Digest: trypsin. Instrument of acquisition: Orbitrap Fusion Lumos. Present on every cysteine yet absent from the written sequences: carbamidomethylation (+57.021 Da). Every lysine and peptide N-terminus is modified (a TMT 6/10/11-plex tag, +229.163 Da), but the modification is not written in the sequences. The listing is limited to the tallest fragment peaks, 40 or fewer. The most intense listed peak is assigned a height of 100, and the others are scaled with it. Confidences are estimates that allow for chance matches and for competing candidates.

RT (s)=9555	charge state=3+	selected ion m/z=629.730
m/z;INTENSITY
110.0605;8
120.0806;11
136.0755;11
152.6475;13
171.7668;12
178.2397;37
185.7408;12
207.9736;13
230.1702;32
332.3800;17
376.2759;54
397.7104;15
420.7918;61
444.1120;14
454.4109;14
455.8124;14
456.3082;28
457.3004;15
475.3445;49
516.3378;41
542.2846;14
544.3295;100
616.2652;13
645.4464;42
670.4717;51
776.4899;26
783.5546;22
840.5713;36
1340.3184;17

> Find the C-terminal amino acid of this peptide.
It is lysine (K).

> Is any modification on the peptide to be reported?
None.

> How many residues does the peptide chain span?
14 residues.

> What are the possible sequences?
ITLLLGAEAMGLVK (secure)

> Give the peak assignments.
| m/z | ion |
|---|---|
| 230.1702 | intact tag |
| 376.2759 | y1 |
| 475.3445 | y2 |
| 645.4464 | y4 |
| 670.4717 | b4 |
| 776.4899 | y5 |
| 783.5546 | b5 |
| 840.5713 | b6 |

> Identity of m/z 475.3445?
m/z 475.3445: y2, the last 2 residues (VK), charge 1+.

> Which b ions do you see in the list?
b4, b5 and b6.

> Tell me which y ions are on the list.
y1, y2, y4 and y5.

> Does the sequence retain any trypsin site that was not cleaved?
No, none.